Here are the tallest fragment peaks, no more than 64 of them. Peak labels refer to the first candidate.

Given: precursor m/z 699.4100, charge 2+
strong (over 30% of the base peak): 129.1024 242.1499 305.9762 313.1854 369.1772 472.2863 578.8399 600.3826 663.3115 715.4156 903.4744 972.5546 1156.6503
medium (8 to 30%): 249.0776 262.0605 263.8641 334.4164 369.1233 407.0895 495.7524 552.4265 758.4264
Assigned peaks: 472.2863 -> y4+, 600.3826 -> y5+, 715.4156 -> y6+, 972.5546 -> y8+, 1156.6503 -> y10+, 578.8399 -> y10++, 242.1499 -> b2+, 313.1854 -> b3+
Shortlist:
1. LQALEKDKPSLR: 99%
PTMs: none
Chemical formula: C61H108N18O19
Precursor mass error: +1.2 ppm
Bond coverage: 6 of 11
Species: Homo sapiens
Observed mass: 1396.805 Da
Residues whose order the peaks leave open: L1-Q2, E5-K6, P9-R12

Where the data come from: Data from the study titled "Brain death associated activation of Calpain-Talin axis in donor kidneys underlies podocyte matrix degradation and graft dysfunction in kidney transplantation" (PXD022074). The sample under study is from Homo sapiens. Conditions of this sample: run type: fraction series; material: kidney cortex biopsy, pooled; fraction: gel slice 14. Protease for the digest: trypsin. Spectrometer: Q Exactive HF.